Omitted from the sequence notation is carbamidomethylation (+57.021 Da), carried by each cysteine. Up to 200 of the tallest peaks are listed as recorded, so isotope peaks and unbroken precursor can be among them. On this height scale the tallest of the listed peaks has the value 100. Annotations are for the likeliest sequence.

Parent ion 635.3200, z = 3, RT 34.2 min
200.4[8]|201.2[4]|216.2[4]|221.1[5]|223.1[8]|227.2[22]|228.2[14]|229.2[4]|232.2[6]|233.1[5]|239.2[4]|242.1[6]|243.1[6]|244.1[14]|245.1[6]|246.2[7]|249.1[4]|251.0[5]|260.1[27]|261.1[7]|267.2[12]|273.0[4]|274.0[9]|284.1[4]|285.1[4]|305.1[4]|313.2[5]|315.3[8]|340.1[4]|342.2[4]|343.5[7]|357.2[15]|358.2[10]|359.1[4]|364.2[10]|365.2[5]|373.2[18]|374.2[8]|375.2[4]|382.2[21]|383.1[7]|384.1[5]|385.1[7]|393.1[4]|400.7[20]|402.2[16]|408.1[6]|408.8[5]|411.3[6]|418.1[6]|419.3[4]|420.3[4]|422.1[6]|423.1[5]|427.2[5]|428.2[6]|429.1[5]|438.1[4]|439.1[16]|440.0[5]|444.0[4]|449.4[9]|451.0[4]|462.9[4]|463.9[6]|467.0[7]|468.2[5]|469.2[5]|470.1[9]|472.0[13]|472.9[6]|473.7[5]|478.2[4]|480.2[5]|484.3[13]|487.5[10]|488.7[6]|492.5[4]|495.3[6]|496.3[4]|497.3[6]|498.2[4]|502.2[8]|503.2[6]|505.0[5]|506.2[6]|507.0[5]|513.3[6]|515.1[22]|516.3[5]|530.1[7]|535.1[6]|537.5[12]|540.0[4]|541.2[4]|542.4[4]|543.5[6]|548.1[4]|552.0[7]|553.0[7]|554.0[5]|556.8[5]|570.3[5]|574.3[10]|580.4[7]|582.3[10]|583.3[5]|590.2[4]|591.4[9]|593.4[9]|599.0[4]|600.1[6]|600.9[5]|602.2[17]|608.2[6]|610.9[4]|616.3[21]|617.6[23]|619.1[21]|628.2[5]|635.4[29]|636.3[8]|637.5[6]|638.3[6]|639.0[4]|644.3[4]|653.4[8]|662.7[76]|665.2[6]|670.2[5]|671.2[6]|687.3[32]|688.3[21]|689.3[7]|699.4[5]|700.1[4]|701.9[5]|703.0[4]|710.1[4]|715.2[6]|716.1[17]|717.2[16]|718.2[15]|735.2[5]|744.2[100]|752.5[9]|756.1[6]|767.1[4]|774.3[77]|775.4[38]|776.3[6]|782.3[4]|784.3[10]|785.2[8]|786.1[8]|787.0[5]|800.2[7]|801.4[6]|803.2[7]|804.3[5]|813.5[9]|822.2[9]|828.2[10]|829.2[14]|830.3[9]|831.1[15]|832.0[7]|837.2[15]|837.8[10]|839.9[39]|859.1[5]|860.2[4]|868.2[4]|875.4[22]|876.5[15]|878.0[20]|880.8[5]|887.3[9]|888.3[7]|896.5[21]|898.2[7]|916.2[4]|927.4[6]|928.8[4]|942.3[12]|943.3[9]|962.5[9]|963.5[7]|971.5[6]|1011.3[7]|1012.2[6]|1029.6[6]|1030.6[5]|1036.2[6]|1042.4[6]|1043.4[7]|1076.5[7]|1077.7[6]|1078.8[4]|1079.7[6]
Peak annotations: 227.2 (b(2)), 260.1 (y(2)), 342.2 (b(3)), 373.2 (y(3)), 484.3 (y(4)-H2O), 502.2 (y(4)), 515.1 (b(9)++), 608.2 (b(5)), 616.3 (y(5)), 665.2 (b(6)), 687.3 (y(6)), 774.3 (y(7)), 775.4 (y(7) isotope), 839.9 (y(15)++), 875.4 (y(8)), 876.5 (y(8) isotope), 942.3 (b(8)), 962.5 (y(9)), 1076.5 (y(10))
Ranked matches:
1) LIDEHGYNSTSANELLK [secure, 99%]
Modified residues: none | Chemical formula: C82H130N22O30 | Monoisotopic mass: 1902.9323 Da | Explained intensity: 21% | Backbone bonds with an ion: 13 of 16 | Organism: Bacillus subtilis | Neutral mass: 1902.938 Da

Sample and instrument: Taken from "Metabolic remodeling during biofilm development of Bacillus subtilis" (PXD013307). The sample was taken from Bacillus subtilis subsp. subtilis NCIB 3610 = ATCC 6051 = DSM 10. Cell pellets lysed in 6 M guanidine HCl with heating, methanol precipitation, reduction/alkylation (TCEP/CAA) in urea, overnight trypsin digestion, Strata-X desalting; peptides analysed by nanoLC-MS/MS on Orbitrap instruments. The sample: strain: NCIB 3610; material: pellicle biofilm cells; time: 32 h. The digestion used trypsin. Fragmentation by HCD. MS2 resolution: low (0.5 m/z tolerance).